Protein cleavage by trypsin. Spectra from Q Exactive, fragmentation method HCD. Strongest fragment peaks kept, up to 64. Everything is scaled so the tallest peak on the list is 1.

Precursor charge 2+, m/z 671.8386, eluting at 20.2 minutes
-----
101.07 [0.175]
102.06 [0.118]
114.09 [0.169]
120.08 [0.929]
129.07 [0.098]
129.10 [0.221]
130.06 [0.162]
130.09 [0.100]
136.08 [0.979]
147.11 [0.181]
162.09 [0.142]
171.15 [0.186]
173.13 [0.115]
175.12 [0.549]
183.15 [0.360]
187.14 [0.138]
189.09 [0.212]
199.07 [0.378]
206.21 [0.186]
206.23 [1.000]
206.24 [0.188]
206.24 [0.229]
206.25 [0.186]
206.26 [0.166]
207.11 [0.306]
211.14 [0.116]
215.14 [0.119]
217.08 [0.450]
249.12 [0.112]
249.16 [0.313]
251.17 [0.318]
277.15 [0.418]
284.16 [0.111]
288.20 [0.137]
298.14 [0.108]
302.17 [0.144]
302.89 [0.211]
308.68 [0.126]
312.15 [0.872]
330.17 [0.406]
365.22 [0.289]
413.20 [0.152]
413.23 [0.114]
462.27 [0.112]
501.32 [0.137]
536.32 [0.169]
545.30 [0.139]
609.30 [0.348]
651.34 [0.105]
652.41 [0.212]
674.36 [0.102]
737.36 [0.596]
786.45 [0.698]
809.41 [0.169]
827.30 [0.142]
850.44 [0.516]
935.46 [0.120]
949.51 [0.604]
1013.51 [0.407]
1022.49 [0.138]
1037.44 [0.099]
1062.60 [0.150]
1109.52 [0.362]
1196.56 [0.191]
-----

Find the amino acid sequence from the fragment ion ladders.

The precursor is at m/z 671.8386, its charge is 2+, and its neutral mass is 1341.663 Da.

y series, C-terminal end first, starting from the mass of water plus a proton (19.018):
y1 175.12: +156.10 = R
y2 288.20: +113.08 = L/I
y4 462.27: +174.07 = a gap consistent with S + S
y5 609.30: +147.03 = M(+15.99)
y6 737.36: +128.06 = Q
y7 850.44: +113.08 = L/I
y8 1013.51: +163.07 = Y
Step from the final y ion to the whole peptide (MH+): 329.16 = an unread stretch

b series (read from the N-terminus; start 1.007, a proton):
b2 217.08: +216.07 = a gap that fits D + T, or E + S (order open)
b3 330.17: +113.09 = L/I

That gives [216.07 Da]LYLQM[+15.9949][174.07 Da]LR; these steps do not settle the rest. L = Leu or Ile.

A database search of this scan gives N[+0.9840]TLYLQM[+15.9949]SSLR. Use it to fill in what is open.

216.07 = N[+0.9840]T (calculated 216.075)
174.07 = SS (calculated 174.064)
Total: 1341.660 Da calculated, 1341.663 Da from the precursor.

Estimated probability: 98%
Peak labels:
- 101.07: imm Q
- 136.08: imm Y
- 175.12: y1
- 189.09: a2
- 199.07: b2-H2O
- 217.08: b2
- 288.20: y2
- 302.17: a3
- 312.15: b3-H2O
- 330.17: b3
- 462.27: y4
- 545.30: y5-CH4SO
- 609.30: y5
- 737.36: y6
- 786.45: y7-CH4SO
- 850.44: y7
- 949.51: y8-CH4SO
- 1013.51: y8
- 1062.60: y9-CH4SO